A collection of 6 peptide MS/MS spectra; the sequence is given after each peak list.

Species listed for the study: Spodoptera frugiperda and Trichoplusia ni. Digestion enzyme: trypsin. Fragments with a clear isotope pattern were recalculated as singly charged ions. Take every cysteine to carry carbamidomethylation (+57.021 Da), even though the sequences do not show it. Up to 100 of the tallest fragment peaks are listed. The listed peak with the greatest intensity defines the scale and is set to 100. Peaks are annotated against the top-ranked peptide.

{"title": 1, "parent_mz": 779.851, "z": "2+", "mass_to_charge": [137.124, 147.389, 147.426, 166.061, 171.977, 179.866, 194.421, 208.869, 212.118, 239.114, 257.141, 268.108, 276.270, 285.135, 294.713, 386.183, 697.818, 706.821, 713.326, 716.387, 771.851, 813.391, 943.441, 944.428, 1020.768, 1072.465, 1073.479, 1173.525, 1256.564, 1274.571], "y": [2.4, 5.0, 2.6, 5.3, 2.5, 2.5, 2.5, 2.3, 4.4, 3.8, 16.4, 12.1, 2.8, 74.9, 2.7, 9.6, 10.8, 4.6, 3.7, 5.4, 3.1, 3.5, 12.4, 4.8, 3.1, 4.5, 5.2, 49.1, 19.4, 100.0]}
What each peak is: 713.326 is y6+, 943.441 is y8+, 1072.465 is y9+, 1173.525 is y10+, 1274.571 is y11+, 285.135 is b2+, 386.183 is b3+, 1256.564 is y11-H2O+, 697.818 is y12-NH3++, 257.141 is a2+, 239.114 is HT internal
Likeliest peptide: FHTTEMVNSSYSR (probable, 90%)
Modified residues: none
Elemental formula: C66H99N19O23S
Calculated mass: 1557.6882 Da
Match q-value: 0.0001

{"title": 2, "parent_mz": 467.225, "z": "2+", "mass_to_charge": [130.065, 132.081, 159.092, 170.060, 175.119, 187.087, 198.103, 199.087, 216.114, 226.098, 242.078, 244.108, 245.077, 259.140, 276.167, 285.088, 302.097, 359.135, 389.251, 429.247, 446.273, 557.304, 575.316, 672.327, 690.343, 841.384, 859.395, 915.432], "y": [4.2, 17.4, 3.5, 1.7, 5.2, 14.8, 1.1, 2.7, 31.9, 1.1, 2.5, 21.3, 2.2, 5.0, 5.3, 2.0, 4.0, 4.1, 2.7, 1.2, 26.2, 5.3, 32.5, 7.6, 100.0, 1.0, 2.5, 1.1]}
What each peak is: 175.119 is y1+, 276.167 is y2+, 389.251 is y3+, 446.273 is y4+, 575.316 is y5+, 690.343 is y6+, 244.108 is b2+, 359.135 is b3+, 259.140 is y2-NH3+, 429.247 is y4-NH3+, 557.304 is y5-H2O+, 672.327 is y6-H2O+, 859.395 is y7-NH3+, 226.098 is b2-H2O+, 216.114 is a2+, 245.077 is DE internal, 302.097 is DEG internal, 159.092 is imm W
Likeliest peptide: GWDEGITR (confident, 99%)
Modified residues: none
Elemental formula: C40H60N12O14
Calculated mass: 932.4352 Da
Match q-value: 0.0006

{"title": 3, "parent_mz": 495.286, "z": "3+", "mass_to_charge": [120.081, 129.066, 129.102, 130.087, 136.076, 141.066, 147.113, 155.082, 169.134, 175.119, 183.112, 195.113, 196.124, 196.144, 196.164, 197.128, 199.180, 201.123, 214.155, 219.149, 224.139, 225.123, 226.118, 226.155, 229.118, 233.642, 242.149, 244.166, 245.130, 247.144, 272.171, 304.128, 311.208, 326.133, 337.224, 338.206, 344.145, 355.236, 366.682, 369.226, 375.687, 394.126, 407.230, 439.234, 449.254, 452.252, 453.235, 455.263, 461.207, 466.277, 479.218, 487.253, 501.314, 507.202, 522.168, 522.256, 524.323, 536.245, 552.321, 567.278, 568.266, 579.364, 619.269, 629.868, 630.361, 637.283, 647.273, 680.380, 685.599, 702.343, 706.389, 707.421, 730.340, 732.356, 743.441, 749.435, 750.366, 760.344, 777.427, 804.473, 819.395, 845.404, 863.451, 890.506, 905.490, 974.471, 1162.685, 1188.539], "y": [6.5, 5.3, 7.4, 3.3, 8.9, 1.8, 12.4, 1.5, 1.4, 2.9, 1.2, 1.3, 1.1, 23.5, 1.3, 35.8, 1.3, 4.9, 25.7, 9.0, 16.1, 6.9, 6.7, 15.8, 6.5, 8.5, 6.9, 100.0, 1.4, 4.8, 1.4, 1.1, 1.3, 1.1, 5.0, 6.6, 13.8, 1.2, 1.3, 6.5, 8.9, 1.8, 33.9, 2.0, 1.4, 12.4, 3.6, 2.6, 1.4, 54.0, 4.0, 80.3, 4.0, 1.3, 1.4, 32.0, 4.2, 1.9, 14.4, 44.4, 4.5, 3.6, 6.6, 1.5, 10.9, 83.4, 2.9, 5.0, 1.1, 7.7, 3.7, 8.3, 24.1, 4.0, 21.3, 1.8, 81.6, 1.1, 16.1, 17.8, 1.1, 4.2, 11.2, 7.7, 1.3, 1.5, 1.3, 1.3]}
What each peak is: 175.119 is y1+, 272.171 is y2+, 369.226 is y3+, 466.277 is y4+, 233.642 is y4++, 579.364 is y5+, 707.421 is y7+, 804.473 is y8+, 629.868 is y12++, 129.066 is b2+, 226.118 is b3+, 680.380 is b7+, 777.427 is b8+, 905.490 is b10+, 449.254 is y4-NH3+, 749.435 is a8+, 120.081 is imm F
Likeliest peptide: GAPPPFIPGALPPPR (probable, 90%)
Modified residues: none
Elemental formula: C72H110N18O16
Calculated mass: 1482.8347 Da
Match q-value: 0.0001

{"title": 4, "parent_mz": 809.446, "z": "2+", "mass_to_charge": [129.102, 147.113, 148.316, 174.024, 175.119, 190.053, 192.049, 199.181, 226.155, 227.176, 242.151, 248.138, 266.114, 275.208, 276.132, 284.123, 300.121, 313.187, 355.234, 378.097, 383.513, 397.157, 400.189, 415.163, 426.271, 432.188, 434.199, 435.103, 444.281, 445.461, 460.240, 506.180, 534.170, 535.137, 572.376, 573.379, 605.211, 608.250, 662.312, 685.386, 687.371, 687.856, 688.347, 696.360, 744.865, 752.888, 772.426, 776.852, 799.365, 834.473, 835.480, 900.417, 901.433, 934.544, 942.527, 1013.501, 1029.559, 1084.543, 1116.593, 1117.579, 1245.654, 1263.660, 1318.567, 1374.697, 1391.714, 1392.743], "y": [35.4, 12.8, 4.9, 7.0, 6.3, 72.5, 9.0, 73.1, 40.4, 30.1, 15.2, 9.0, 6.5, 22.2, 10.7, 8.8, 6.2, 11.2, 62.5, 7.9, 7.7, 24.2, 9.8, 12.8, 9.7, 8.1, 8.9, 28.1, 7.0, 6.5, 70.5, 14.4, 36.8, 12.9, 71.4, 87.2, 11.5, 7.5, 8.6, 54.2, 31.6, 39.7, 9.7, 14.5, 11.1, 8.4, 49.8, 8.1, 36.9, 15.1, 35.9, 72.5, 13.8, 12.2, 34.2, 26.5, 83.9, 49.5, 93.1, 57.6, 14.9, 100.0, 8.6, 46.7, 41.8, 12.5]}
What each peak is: 147.113 is y1+, 460.240 is y4+, 685.386 is y6+, 772.426 is y7+, 942.527 is y9+, 1029.559 is y10+, 1116.593 is y11+, 1263.660 is y12+, 1391.714 is y13+, 696.360 is y13++, 227.176 is b2+, 355.234 is b3+, 129.102 is y1-H2O+, 1245.654 is y12-H2O+, 1374.697 is y13-NH3+, 687.856 is y13-NH3++, 199.181 is a2+, 226.155 is PK internal, 242.151 is IQ internal, 248.138 is QF-CO internal, 276.132 is QF internal, 313.187 is SPK internal, 426.271 is LSPK internal
Likeliest peptide: IIQFSSGLSPKPTDK (confident, 99%)
Modified residues: none
Elemental formula: C73H120N18O23
Calculated mass: 1616.8774 Da
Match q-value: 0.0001

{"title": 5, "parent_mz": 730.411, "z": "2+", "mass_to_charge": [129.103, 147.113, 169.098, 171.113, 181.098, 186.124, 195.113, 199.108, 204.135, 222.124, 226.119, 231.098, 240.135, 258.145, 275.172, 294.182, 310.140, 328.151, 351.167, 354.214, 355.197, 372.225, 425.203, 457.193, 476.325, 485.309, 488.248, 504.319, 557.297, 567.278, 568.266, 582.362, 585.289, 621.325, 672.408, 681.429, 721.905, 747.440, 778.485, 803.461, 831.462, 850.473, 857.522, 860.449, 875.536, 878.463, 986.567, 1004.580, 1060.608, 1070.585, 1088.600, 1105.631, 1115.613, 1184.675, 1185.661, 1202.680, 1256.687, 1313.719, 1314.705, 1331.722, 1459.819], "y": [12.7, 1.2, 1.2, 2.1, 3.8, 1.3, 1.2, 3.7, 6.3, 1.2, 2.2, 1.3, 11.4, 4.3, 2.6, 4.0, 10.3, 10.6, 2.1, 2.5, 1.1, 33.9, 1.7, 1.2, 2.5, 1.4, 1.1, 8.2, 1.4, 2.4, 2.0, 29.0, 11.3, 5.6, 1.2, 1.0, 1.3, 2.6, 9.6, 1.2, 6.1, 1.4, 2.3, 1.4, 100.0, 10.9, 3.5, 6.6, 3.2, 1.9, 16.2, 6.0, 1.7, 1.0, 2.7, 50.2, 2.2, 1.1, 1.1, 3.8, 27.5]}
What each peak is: 147.113 is y1+, 204.135 is y2+, 275.172 is y3+, 372.225 is y4+, 485.309 is y5+, 582.362 is y6+, 681.429 is y7+, 778.485 is y8+, 875.536 is y9+, 1004.580 is y10+, 1105.631 is y11+, 1202.680 is y12+, 1331.722 is y13+, 258.145 is b2+, 355.197 is b3+, 585.289 is b5+, 878.463 is b8+, 1088.600 is b10+, 1185.661 is b11+, 1256.687 is b12+, 1313.719 is b13+, 129.103 is y1-H2O+, 186.124 is y2-H2O+, 354.214 is y4-H2O+, 986.567 is y10-H2O+, 1184.675 is y12-H2O+, 1314.705 is y13-NH3+, 240.135 is b2-H2O+, 567.278 is b5-H2O+, 568.266 is b5-NH3+, 860.449 is b8-H2O+, 1070.585 is b10-H2O+, 557.297 is a5+, 850.473 is a8+, 1060.608 is a10+, 721.905 is p-NH3++, 1459.819 is p+, 169.098 is PA internal, 171.113 is PT-CO internal, 181.098 is PT-H2O internal, 195.113 is PP internal, 199.108 is PT internal, 226.119 is PAG internal, 231.098 is TE internal, 294.182 is PPV internal, 310.140 is EPT-H2O internal, 328.151 is EPT internal, 425.203 is PTEP internal, 457.193 is EPTE internal, 504.319 is PPVPL internal, 621.325 is PTEPPV internal
Likeliest peptide: KEPTEPPVPLPAGK (confident, 99%)
Modified residues: none
Elemental formula: C67H110N16O20
Calculated mass: 1458.8082 Da
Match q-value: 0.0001

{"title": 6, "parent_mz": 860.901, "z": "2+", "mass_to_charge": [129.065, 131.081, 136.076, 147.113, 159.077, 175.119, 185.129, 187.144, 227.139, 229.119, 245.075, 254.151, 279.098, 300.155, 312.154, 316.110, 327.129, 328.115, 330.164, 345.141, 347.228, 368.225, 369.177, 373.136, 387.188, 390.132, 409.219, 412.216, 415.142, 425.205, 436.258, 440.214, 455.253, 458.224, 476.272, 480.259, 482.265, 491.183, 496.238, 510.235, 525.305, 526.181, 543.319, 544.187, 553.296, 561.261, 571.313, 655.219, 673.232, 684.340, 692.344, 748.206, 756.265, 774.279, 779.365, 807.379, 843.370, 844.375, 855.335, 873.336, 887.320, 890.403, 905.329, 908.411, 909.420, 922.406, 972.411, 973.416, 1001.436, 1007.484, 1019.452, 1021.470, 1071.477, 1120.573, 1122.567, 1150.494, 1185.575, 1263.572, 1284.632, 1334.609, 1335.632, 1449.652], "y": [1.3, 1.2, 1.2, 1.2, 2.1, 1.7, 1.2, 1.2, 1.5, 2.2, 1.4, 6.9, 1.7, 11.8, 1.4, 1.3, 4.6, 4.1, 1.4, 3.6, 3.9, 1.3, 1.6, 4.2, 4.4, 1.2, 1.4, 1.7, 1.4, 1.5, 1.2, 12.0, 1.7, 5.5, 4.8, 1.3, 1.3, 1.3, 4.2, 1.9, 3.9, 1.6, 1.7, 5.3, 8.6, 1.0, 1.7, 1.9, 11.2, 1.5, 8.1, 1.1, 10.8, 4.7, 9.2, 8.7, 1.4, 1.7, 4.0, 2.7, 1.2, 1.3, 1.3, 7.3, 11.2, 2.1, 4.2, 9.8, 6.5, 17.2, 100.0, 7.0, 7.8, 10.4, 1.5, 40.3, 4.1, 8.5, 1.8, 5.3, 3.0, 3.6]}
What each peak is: 147.113 is y1+, 347.228 is y3+, 476.272 is y4+, 692.344 is y6+, 807.379 is y7+, 922.406 is y8+, 1019.452 is y9+, 510.235 is y9++, 1150.494 is y10+, 1263.572 is y11+, 1334.609 is y12+, 1449.652 is y13+, 159.077 is b2+, 387.188 is b4+, 458.224 is b5+, 571.313 is b6+, 1001.436 is y9-H2O+, 254.151 is b3-H2O+, 369.177 is b4-H2O+, 440.214 is b5-H2O+, 553.296 is b6-H2O+, 684.340 is b7-H2O+, 131.081 is a2+, 185.129 is AL internal, 229.119 is LD internal, 300.155 is LDA internal, 312.154 is TLD-H2O internal, 328.115 is PDD internal, 330.164 is TLD internal, 544.187 is PDDSE internal, 673.232 is PDDSEE internal
Likeliest peptide: GTLDALMPDDSEETVK (confident, 99%)
Modified residues: none
Elemental formula: C71H117N17O30S
Calculated mass: 1719.7873 Da
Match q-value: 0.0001